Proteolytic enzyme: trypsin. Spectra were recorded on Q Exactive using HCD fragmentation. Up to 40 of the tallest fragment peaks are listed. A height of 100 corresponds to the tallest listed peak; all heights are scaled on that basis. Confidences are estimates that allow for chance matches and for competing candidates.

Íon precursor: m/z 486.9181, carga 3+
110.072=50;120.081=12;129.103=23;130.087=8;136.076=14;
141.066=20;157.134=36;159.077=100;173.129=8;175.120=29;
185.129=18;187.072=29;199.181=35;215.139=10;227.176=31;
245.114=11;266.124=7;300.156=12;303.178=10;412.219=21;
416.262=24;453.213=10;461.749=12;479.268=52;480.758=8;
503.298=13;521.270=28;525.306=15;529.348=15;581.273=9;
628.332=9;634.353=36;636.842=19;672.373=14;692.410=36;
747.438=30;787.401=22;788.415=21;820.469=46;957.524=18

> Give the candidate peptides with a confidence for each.
DADSIHQYLLQR (0.99)

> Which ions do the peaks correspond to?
{"immonium H": 110.07, "immonium Y": 136.08, "a2": 159.08, "y1": 175.12, "b2": 187.07, "internal LL-28": 199.18, "internal LL": 227.18, "internal HQ": 266.12, "y2": 303.18, "y3": 416.26, "internal DSIH": 453.21, "y7^2+": 479.27, "y4": 529.35, "y10-17^2+": 628.33, "y10^2+": 636.84, "y5": 692.41, "y6": 820.47, "y7": 957.52}

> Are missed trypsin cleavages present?
Missed cleavages: none.

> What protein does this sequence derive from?
Puromycin-sensitive aminopeptidase (Npepps, Q11011, Mus musculus), residues 902 to 913.

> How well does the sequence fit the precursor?
That is an error of +4.2 ppm, since the calculated m/z is 486.9160.

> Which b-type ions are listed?
b2.